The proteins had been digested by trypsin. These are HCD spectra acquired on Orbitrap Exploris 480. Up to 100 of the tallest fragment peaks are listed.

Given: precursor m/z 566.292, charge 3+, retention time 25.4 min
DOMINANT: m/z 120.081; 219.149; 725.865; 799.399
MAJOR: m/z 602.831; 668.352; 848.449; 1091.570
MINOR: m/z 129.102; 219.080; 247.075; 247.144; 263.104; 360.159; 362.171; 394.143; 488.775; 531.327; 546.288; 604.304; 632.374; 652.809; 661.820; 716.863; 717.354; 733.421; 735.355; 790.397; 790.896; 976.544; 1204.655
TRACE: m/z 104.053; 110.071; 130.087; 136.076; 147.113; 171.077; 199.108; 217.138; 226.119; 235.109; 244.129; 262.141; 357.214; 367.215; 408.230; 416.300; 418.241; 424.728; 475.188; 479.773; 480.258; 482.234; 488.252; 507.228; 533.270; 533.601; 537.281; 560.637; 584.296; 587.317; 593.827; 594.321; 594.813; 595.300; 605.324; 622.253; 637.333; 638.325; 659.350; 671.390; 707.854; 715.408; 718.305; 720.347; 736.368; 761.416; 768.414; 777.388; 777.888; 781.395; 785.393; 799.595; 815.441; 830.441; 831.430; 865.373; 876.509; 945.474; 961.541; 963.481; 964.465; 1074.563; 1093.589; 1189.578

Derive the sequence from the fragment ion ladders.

The precursor ion (m/z 566.292, charge 3+) has a neutral mass of 1695.854 Da.

y ions in order from the C-terminus, measured from water plus a proton (19.018):
y1 147.113: +128.095 = K
y2 262.141: +115.028 = D
y3 418.241: +156.100 = R
y4 531.327: +113.086 = L/I
y5 632.374: +101.047 = T
y6 733.421: +101.047 = T
y7 848.449: +115.028 = D
y8 976.544: +128.095 = K
y9 1091.570: +115.026 = D
y10 1204.655: +113.085 = L/I
End of the y ladder to MH+: 492.21 = a gap that this step does not resolve

We read the b series from the N-terminus, starting from a proton (1.007):
b2 247.144: +246.137 = possibly F + V
b3 362.171: +115.027 = D

b 362.171 plus y 1204.655 differs from the neutral mass plus two protons by 131.04 = M

These steps get as far as [246.137 Da]DMLDKDTTLRDK, leaving the gaps open. Each L may be isoleucine.

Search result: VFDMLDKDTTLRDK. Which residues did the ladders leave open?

The gap of 246.137 is VF, calculated 246.137.
Calculated mass 1695.850 Da; observed 1695.854 Da.

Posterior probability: 0.99
Matched peaks:
ion	m/z
Imm-M	104.053
Imm-F	120.081
y1-H2O	129.102
y1-NH3	130.087
y1	147.113
internal DM-CO	219.080
a2	219.149
internal FD-CO	235.109
y2-H2O	244.129
internal DM	247.075
b2	247.144
y2	262.141
internal FD	263.104
internal LDK	357.214
internal DML	360.159
b3	362.171
y6²⁺	367.215
internal FDM	394.143
y3	418.241
y7²⁺	424.728
internal DMLD	475.188
y8-H2O²⁺	479.773
y8-NH3²⁺	480.258
internal MLDK	488.252
y8²⁺	488.775
internal FDML	507.228
y4	531.327
y13³⁺	533.270
y13³⁺ 13C	533.601
y9-H2O²⁺	537.281
y9²⁺	546.288
y10-H2O²⁺	593.827
y10-NH3²⁺	594.321
y10²⁺	602.831
y5	632.374
y11-H2O²⁺	659.350
y11²⁺	668.352
y6-H2O	715.408
y12-H2O²⁺	716.863
y12-NH3²⁺	717.354
y12²⁺	725.865
y6	733.421
y13-H2O²⁺	790.397
y13-H2O²⁺ 13C	790.896
y13²⁺	799.399
y7-H2O	830.441
y7-NH3	831.430
y7	848.449
y8	976.544
y9	1091.570
y10	1204.655